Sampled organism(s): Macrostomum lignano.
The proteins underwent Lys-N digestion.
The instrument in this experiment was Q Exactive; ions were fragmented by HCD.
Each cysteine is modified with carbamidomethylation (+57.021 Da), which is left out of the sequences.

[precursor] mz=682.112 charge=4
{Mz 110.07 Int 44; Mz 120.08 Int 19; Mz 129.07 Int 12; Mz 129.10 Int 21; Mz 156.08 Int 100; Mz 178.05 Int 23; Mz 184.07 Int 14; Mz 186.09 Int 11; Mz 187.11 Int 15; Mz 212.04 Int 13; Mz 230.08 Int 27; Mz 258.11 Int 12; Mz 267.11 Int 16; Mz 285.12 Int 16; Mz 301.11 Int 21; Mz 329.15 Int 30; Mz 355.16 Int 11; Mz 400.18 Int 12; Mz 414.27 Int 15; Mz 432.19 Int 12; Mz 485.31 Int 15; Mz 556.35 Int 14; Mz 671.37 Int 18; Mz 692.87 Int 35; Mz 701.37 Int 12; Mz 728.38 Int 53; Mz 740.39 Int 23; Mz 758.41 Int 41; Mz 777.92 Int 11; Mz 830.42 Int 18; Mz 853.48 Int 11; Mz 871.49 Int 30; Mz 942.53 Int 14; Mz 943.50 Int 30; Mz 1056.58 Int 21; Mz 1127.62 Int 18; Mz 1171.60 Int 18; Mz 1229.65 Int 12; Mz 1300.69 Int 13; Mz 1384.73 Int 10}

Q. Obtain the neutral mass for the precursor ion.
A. Neutral mass = 4 × (m/z − 1.00728) = 2724.419 Da.

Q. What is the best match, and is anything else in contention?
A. KSVVAADSLANDVAGAEALLERIFEH [confident, 99%]

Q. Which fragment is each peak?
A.
110.07: H immonium
120.08: F immonium
129.07: internal AG
156.08: y1
186.09: internal AN
187.11: internal SV
230.08: internal ND
258.11: internal AAD
267.11: y2-H2O
285.12: y2
301.11: internal AND
329.15: internal NDV
400.18: internal ANDV
414.27: b4
432.19: y3
485.31: b5
556.35: b6
671.37: b7
692.87: y12++
701.37: y5
728.38: y13++
740.39: b8-H2O
758.41: b8
777.92: y14++
830.42: y6
853.48: b9-H2O
871.49: b9
942.53: b10
943.50: y7
1127.62: y9
1171.60: b12
1384.73: y12

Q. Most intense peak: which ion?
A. Assignment for m/z 156.08: y1, i.e. the last residue (H), charge 1+.

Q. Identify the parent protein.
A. SH3 domain-containing protein (BOX15_Mlig018154g1, A0A267GU25), residues 388 to 413; number of other genes with the same peptide: 2.

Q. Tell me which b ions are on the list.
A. b4, b5, b6, b7, b8, b9, b10 and b12.